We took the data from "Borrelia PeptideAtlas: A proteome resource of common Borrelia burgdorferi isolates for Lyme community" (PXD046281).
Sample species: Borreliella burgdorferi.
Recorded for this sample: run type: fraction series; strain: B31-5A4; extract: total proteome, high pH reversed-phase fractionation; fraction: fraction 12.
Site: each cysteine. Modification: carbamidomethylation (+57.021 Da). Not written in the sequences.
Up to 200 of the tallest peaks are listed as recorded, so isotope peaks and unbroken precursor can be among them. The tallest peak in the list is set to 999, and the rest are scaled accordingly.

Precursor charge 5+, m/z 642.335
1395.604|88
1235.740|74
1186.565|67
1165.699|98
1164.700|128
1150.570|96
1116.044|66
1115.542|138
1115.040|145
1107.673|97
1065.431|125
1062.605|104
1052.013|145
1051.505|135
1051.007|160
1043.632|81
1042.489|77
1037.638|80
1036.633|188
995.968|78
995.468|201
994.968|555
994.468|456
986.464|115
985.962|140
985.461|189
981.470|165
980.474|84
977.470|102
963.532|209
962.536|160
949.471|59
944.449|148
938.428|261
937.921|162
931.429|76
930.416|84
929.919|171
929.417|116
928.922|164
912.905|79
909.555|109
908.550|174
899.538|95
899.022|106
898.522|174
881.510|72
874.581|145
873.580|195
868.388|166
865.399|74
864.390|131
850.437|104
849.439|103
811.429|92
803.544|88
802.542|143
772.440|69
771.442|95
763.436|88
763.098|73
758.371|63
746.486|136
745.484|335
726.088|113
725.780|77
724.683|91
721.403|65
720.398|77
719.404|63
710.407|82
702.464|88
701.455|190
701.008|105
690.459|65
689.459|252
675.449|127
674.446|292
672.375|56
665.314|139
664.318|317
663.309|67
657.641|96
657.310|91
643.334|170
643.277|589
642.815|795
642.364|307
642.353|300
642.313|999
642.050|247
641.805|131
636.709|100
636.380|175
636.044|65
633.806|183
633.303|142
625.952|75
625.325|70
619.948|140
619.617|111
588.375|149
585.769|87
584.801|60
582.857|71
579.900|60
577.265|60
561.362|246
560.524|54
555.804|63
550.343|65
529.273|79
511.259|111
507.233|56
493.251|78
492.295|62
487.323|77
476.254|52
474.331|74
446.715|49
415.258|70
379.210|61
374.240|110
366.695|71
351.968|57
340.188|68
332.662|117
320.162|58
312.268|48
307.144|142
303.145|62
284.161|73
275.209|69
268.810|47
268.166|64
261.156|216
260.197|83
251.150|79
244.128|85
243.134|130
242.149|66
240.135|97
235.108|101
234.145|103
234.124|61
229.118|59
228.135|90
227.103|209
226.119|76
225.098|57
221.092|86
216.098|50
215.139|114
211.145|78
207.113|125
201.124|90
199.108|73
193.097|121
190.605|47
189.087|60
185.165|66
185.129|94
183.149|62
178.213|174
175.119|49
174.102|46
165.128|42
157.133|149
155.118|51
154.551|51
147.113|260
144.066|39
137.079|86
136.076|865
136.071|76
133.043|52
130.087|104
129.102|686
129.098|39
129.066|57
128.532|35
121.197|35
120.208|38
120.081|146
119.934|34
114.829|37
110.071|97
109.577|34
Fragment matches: no assignments
Match: unknown
Measured neutral mass: 3206.639 Da